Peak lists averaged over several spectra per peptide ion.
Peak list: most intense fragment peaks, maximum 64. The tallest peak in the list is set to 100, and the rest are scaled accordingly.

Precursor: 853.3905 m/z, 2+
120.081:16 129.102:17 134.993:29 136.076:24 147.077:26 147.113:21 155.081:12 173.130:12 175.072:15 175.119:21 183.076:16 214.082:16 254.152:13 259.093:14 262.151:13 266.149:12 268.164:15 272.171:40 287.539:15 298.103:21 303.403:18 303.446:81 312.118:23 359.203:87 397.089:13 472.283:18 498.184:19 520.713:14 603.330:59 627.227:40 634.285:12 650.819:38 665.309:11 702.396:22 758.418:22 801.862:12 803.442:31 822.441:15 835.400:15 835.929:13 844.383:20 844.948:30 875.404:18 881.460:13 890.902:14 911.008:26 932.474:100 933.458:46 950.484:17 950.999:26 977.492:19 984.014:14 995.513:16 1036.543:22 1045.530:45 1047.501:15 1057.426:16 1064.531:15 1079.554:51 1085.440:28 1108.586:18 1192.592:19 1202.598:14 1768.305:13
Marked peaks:
| m/z | ion |
|---|---|
| 120.081 | immonium F |
| 155.081 | a(2) |
| 175.119 | y(1) |
| 183.076 | b(2) |
| 272.171 | y(2) |
| 312.118 | b(3) |
| 359.203 | y(3) |
| 472.283 | y(4) |
| 498.184 | b(5) |
| 603.330 | y(5) |
| 627.227 | b(6) |
| 702.396 | y(6) |
| 803.442 | y(7) |
| 844.383 | precursor-H2O 2+ |
| 1079.554 | y(9) |
| 1085.440 | b(10)-H2O |
ID: Q[Gln->pyro-Glu]AEEGEFETVMLSPR
Estimated probability: 0.99
Other candidates: nothing close
Theoretical neutral mass: 1704.7665 Da
Bond coverage: 11 of 14

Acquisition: Sampled organism(s): Escherichia coli. Fragmentation technique: HCD.